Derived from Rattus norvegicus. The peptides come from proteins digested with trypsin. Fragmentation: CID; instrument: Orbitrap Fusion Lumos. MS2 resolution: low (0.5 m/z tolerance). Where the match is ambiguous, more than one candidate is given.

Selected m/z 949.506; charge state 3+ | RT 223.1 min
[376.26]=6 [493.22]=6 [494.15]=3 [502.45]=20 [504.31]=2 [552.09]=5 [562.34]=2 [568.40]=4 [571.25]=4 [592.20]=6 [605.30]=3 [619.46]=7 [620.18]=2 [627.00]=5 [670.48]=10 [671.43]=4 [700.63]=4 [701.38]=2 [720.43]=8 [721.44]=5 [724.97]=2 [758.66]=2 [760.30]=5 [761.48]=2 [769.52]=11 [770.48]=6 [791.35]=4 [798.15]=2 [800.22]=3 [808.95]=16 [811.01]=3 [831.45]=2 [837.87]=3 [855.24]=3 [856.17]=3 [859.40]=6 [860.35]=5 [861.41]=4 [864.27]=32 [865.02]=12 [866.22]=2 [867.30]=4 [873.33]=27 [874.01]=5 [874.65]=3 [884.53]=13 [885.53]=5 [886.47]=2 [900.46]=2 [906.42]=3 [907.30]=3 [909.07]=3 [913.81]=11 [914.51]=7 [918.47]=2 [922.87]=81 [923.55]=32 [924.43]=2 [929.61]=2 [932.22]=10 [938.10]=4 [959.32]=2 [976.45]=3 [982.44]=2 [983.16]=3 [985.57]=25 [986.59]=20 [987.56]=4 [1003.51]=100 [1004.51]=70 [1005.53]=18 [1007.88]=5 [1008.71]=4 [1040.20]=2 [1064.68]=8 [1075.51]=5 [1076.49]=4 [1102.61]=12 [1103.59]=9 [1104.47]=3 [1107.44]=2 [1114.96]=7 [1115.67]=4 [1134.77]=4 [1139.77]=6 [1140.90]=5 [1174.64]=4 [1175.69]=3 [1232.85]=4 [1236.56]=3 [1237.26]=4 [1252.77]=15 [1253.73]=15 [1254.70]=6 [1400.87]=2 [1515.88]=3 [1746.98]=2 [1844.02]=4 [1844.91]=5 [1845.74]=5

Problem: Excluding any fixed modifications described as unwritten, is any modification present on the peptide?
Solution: Yes, the following: a TMT 6/10/11-plex tag on the N-terminus and a TMT 6/10/11-plex tag on K22.

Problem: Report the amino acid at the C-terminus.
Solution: Lysine (K)

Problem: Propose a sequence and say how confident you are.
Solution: {"[TMT6plex]-ELVVVDTPGIFDTEVPDADTQK[TMT6plex]": "very high"}

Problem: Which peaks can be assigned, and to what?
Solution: {"376.26": "y1", "504.31": "y2", "605.30": "y3", "720.43": "y4", "906.42": "y6", "1003.51": "y7", "502.45": "y7^2", "1102.61": "y8", "670.48": "b4", "769.52": "b5", "884.53": "b6", "985.57": "b7", "1139.77": "b9", "1252.77": "b10", "873.33": "b14^2", "1844.02": "b15", "922.87": "b15^2", "1064.68": "b8-18", "864.27": "b14-18^2", "913.81": "b15-18^2", "671.43": "b4 13C", "770.48": "b5 13C", "885.53": "b6 13C", "1004.51": "y7 13C", "1103.59": "y8 13C", "1140.90": "b9 13C", "1253.73": "b10 13C"}

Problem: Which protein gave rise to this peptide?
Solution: GTPase IMAP family member 4 (Gimap4, Q8K3K9), residues 80 to 101.

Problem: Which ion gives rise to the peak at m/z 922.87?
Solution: m/z: 922.87 | Ion: b15^2 | Description: the first 15 residues (ELVVVDTPGIFDTEV), charge 2+